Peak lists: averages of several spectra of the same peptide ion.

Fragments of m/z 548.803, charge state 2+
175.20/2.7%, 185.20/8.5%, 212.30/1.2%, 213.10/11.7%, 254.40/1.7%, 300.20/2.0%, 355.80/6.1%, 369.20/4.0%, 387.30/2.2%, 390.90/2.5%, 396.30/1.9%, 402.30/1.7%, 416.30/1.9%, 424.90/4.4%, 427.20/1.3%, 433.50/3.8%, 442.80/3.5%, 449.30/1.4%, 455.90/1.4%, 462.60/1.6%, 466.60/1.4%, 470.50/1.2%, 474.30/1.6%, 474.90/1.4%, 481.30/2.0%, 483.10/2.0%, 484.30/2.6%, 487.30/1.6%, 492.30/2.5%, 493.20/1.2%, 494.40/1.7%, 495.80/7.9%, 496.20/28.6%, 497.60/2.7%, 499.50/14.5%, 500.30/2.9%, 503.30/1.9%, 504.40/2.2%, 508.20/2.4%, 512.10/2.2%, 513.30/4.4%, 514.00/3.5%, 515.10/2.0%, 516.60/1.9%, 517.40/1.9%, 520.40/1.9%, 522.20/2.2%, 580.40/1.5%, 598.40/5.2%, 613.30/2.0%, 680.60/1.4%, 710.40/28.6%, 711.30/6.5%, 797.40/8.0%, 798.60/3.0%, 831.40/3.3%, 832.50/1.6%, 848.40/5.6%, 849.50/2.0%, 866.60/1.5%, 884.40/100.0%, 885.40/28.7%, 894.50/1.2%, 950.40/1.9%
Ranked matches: {"IVSSPNPPSAK": "99%"}
Mods: none
Elemental formula: C48H81N13O16
Calculated monoisotopic mass: 1095.5924 Da
Backbone bonds with an ion: 6 of 10
Annotated peaks: a2 185.20; b2 213.10; b3 300.20; y7++ 355.80; b4-H2O 369.20; b4 387.30; y9++ 442.80; y5-H2O 481.30; b5 484.30; y10++ 492.30; y5 499.50; b6 598.40; y7 710.40; y7 M+1 711.30; y8 797.40; y8 M+1 798.60; y9 884.40; y9 M+1 885.40

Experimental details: The sample is from Schizosaccharomyces pombe. Fragmented by CID. MS2 resolution: low (0.5 m/z tolerance).